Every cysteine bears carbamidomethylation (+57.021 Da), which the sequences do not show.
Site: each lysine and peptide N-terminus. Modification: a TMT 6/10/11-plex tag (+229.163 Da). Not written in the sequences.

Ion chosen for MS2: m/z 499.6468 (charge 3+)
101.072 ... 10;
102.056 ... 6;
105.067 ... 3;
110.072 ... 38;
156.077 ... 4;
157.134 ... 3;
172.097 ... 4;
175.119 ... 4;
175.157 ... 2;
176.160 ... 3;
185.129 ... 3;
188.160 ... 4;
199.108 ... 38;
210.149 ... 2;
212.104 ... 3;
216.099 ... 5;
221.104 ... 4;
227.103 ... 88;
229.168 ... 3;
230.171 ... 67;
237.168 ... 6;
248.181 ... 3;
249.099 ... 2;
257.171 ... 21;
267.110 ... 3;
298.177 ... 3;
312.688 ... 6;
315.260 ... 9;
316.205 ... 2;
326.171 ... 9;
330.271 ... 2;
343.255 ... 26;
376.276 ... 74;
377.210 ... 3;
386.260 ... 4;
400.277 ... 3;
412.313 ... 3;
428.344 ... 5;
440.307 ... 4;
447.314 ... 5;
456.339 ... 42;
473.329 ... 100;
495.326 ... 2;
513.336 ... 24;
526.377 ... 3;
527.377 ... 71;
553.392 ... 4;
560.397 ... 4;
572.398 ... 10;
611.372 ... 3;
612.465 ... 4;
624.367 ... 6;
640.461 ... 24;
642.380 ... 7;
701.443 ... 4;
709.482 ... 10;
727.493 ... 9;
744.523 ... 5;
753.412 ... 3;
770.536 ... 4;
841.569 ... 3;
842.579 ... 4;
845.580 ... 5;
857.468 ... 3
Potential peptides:
#1 LLALSQEHK	firm, 99%
Mods: only the fixed ones
Precursor mass error: +3.8 ppm
Explained intensity: 58%
Bonds covered: 8 of 8
Protein's organism: Mus musculus
Peak assignments: 101.072 imm. Q, 102.056 imm. E, 110.072 imm. H, 157.134 LA-CO internal, 185.129 LA internal, 216.099 SQ internal, 230.171 intact tag, 249.099 EH-H2O internal, 257.171 y2++, 267.110 EH internal, 312.688 y3-H2O++, 315.260 a1+, 343.255 b1+, 376.276 y1+, 377.210 y4-NH3++, 428.344 a2+, 456.339 b2+, 495.326 y2-H2O+, 513.336 y2+, 527.377 b3+, 612.465 a4+, 624.367 y3-H2O+, 640.461 b4+, 642.380 y3+, 709.482 b5-H2O+, 727.493 b5+, 753.412 y4-NH3+, 857.468 y5+

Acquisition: The sample was sourced from Mus musculus. Conditions of this sample: material: skeletal muscle. Proteins were cut into peptides with trypsin. Analysis was carried out on Q Exactive HF.